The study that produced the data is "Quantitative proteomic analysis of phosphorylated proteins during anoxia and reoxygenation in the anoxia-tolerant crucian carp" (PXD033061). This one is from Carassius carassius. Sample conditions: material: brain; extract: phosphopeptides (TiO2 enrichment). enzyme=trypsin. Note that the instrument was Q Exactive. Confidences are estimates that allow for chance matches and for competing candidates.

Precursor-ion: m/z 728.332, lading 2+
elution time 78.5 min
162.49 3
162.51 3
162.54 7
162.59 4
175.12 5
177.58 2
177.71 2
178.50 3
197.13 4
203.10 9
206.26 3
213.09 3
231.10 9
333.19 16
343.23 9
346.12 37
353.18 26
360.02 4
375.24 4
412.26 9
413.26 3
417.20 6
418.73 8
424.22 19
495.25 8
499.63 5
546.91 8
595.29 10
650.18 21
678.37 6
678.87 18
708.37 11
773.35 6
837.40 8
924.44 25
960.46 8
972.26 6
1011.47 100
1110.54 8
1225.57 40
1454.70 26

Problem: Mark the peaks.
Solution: y1 175.12, y3 333.19, y5 595.29, y6 708.37, y7 837.40, y8 924.44, y9 1011.47, y10 1110.54, y11 1225.57, b2 231.10, b3 346.12, b2-H2O 213.09, a2 203.10, int SSEI 417.20

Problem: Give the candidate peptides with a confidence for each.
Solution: TEDVSSEIFDTGR
How sure: 0.99

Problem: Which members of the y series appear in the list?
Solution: y1, y3, y5, y6, y7, y8, y9, y10 and y11.

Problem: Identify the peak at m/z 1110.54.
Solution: m/z 1110.54 is due to y10, that is, the last 10 residues (VSSEIFDTGR), charge 1+.

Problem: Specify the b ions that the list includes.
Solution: b2 and b3.

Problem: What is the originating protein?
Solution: TSC22 domain family protein 2-like isoform X1 (LOC113046081, A0A6P6JSZ3, Carassius auratus), residues 42 to 54.